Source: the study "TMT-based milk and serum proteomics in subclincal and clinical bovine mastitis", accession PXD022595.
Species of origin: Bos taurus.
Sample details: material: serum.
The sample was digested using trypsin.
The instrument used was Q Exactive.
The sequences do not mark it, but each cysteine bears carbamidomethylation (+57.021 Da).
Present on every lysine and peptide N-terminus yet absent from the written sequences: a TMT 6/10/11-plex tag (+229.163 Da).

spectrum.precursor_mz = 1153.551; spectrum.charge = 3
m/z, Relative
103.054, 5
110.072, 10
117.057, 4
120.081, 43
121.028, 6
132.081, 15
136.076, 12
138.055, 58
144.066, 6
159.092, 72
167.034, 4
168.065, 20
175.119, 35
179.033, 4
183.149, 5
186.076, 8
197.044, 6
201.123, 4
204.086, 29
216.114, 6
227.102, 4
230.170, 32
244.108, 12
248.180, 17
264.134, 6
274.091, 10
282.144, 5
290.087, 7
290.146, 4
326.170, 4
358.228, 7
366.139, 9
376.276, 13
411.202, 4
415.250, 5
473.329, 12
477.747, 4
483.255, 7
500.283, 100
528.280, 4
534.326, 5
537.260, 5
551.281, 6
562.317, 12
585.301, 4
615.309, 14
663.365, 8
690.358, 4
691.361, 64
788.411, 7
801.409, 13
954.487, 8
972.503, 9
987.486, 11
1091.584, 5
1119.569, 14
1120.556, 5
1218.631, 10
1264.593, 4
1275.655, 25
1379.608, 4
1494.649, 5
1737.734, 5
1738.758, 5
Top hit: QGFEPPSFVGWFLGWDDNYWSVDPLDR
Match confidence: confident
Mods: only the fixed ones | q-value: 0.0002 | Protein: Gelsolin (GSN, Q3SX14) | Position in protein: 698-724 | Taxon: Bos taurus | Precursor neutral mass: 3457.631 Da
Ion assignments: 120.081: imm. F, 136.076: imm. Y, 159.092: imm. W, 175.119: y1, 216.114: internal-GW-CO, 227.102: internal-EP, 230.170: tag ion, 244.108: internal-GW, 264.134: internal-PPS-H2O, 282.144: internal-PPS, 290.146: y2, 326.170: internal-DPL, 358.228: b1, 415.250: b2, 483.255: y4-NH3, 500.283: y4, 528.280: internal-PPSFV, 534.326: a3, 562.317: b3, 585.301: internal-PPSFVG, 615.309: y5, 663.365: a4, 691.361: b4, 788.411: b5, 801.409: y7, 954.487: b7-H2O, 972.503: b7, 987.486: y8, 1119.569: b8, 1218.631: b9, 1264.593: y10, 1275.655: b10, 1494.649: y12, 1737.734: y14